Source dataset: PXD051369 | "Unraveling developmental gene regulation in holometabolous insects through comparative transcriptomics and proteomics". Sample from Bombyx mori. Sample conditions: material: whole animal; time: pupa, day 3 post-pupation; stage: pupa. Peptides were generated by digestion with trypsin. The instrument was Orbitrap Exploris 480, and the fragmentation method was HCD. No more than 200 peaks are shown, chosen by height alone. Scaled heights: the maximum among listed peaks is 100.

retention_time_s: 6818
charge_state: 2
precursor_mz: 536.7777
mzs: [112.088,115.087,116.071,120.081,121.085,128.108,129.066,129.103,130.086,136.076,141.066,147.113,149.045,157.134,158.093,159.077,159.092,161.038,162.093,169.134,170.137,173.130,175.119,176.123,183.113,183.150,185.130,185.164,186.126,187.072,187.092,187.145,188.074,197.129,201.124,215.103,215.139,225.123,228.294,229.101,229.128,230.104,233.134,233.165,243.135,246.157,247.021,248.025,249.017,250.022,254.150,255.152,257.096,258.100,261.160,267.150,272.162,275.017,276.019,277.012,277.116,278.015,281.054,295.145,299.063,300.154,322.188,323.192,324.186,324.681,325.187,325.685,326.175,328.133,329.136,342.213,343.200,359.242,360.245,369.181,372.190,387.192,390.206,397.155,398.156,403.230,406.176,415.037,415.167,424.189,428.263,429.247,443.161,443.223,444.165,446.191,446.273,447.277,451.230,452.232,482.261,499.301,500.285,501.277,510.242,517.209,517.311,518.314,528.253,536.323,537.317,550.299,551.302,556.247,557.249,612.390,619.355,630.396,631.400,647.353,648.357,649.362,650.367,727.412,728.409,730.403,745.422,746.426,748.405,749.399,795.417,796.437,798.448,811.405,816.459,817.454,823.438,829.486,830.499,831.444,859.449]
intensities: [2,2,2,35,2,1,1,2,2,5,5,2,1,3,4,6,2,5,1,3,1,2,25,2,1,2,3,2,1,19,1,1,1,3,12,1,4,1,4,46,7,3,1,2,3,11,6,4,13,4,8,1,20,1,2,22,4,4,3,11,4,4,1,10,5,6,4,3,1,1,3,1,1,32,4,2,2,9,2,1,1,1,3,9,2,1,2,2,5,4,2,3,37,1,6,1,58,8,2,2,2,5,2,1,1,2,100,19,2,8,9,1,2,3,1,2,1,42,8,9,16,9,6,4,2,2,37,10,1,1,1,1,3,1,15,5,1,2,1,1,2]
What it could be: {"C(pyrocam)IADLASLAR": 0.75}
Precursor neutral mass: 1071.541 Da
Annotated peaks: 517.311 = y5; 446.273 = y4; 229.101 = a2; 630.396 = y6; 745.422 = y7; 443.161 = b4; 328.133 = b3; 175.119 = y1; 257.096 = b2; 187.072 = internal AD; 518.314 = y5 isotope; 816.459 = y8; 201.124 = internal SL; 246.157 = y2; 746.426 = y7 isotope; 359.242 = y3; 631.400 = y6 isotope; 447.277 = y4 isotope; 254.150 = internal LAS-H2O; 229.128 = y2-NH3; 159.077 = internal AS; 300.154 = internal IAD; 444.165 = b4 isotope; 141.066 = internal AS-H2O; 499.301 = y5-H2O; 415.167 = a4; 158.093 = y1-NH3; 272.162 = internal LAS; 727.412 = y7-H2O; 329.136 = b3 isotope; 556.247 = b5; 798.448 = y8-H2O; 230.104 = a2 isotope; 157.134 = internal IA-CO; 429.247 = y4-NH3; 185.130 = internal IA; 528.253 = a5; 342.213 = y3-NH3; 728.409 = y7-H2O isotope; 500.285 = y5-NH3; 612.390 = y6-H2O; 428.263 = y4-H2O; 173.130 = internal SL-CO; 112.088 = immonium R-NH3; 343.200 = internal ASLA; 176.123 = y1 isotope; 360.245 = y3 isotope; 557.249 = b5 isotope; 188.074 = internal AD isotope; 258.100 = b2 isotope; 255.152 = internal LAS-H2O isotope; 183.113 = internal SL-H2O